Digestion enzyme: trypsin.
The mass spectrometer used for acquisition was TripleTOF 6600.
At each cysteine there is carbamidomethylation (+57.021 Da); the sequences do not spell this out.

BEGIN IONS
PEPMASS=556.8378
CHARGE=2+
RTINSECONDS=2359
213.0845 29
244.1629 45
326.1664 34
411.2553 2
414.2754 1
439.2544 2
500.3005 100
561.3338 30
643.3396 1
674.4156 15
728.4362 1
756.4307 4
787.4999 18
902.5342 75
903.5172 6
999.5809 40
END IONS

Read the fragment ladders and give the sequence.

The neutral mass is 1111.661 Da for the 2+ precursor at m/z 556.8378.

y ladder, read from the C-terminal end, beginning with water plus a proton (19.018):
y2 244.1629: +225.1451 = possibly K + P
y4 414.2754: +170.1125 = possibly A + V, or G + L/I
y5 561.3338: +147.0584 = F
y6 674.4156: +113.0818 = L/I
y7 787.4999: +113.0843 = L/I
y8 902.5342: +115.0343 = D
y9 999.5809: +97.0467 = P
From the last y ion to the whole peptide (MH+): 113.09 = L/I

b series, read from the N-terminus, starting from a proton (1.007):
b? 326.1664: +325.1591 = an open gap
b? 439.2544: +113.0880 = L/I
b? 756.4307: +317.1763 = an open gap
End of the b ladder to MH+ - H2O: 338.23 = an open gap

The complement of y 414.2754 lies 57.03 from b 756.4307: G
The complement of y 244.1629 lies 113.08 from b 756.4307: L/I

So far the sequence reads LPDLLFGL{225.1451}, with masses in place of the unread parts. Each L may be isoleucine.

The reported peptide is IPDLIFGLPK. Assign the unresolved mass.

225.1451 = PK (calculated 225.148)
Calculated mass 1111.664 Da; observed 1111.661 Da.

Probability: 99%
Fragment matches: 500.30 is y9++; 902.53 is y8; 244.16 is y2; 999.58 is y9; 326.17 is b3; 561.33 is y5; 213.08 is int. PD; 787.50 is y7; 674.42 is y6; 756.43 is b7; 411.26 is a4; 439.25 is b4; 414.28 is y4; 728.44 is a7; 643.34 is int. PDLIFG